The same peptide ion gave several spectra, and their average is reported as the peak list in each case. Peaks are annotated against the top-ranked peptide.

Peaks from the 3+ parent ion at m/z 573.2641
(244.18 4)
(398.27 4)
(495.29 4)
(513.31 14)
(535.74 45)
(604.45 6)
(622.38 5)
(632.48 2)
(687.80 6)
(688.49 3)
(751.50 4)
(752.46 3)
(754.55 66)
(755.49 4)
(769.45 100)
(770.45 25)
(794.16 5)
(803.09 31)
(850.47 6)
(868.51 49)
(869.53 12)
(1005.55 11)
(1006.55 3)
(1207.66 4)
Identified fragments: [(769.45, "y6"), (754.55, "y14^2+"), (868.51, "y7"), (535.74, "y15^3+"), (803.09, "y15^2+"), (770.45, "y6 iso1"), (869.53, "y7 iso1"), (1005.55, "y8"), (604.45, "y10^2+"), (687.80, "y13-H2O^2+"), (794.16, "y15-H2O^2+"), (1207.66, "y10"), (751.50, "y6-H2O"), (1006.55, "y8 iso1")]
Match: LPDGGADSHVSYTQDR
Reliability: probable, 90%
Modifications: none | Calculated mass: 1716.7703 Da | Matched intensity: 88% | Bond coverage: 6 of 15 | Residues whose order the peaks leave open: D3-A6, D7-S8, S11-R16

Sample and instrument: Biological source: Zea mays. Fragmentation | HCD. Fragment tolerance: 0.5 m/z.